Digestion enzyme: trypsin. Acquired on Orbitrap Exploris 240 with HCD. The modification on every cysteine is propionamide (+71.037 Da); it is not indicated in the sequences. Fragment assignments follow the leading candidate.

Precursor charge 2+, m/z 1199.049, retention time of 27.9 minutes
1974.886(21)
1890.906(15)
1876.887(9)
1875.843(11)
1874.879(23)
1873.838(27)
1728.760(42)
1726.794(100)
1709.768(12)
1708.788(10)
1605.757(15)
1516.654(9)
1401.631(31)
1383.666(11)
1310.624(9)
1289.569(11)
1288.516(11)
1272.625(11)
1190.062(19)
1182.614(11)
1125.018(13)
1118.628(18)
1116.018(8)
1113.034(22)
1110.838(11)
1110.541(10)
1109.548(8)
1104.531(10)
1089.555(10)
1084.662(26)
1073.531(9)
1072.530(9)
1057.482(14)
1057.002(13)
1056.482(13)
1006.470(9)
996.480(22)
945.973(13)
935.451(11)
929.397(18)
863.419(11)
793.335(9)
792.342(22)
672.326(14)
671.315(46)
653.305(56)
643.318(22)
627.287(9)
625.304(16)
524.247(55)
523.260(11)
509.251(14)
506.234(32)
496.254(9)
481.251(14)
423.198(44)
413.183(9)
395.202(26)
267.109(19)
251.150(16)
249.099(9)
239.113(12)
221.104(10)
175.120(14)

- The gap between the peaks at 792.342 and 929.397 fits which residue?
  A gap of 137.055 fits histidine (H), residue mass 137.059.

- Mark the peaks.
  792.342 y7, 929.397 y8 +H, 1288.516 y12, 1401.631 y13 +L, 1516.654 y14 +D, 1726.794 y16 +PL, 1873.838 y17 +F, 1974.886 y18 +T, 1056.482 y19 2+ +H, 1113.034 y20 2+ +I, 423.198 b4, 524.247 b5 +T, 671.315 b6 +F, 996.480 b9 +PLD, 1109.548 b10 +L, 1310.624 b12 +SN, 1605.757 b15 +SAH, 1708.788 y16-H2O, 1709.768 y16-NH3, 1104.531 y20-NH3 2+, 506.234 b5-H2O, 653.305 b6-H2O, 863.419 b16-NH3 2+, 1006.470 b19-H2O 2+, 1116.018 b21-NH3 2+, 395.202 a4, 496.254 a5, 643.318 a6, 1190.062 precursor-H2O 2+, 221.104 int HT-H2O, 239.113 int HT, 251.150 int IH

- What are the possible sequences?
  GDIHTFPLDLSNSAHHSLSSMM (prob. 0.99)

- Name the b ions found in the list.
  b4, b5, b6, b9, b10, b12 and b15.

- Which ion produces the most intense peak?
  Ion y16 is the peak at m/z 1726.794: the last 16 residues (PLDLSNSAHHSLSSMM), charge 1+.

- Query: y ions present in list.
  y7, y8, y12, y13, y14, y16, y17, y18, y19 and y20.

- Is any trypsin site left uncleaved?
  There are none.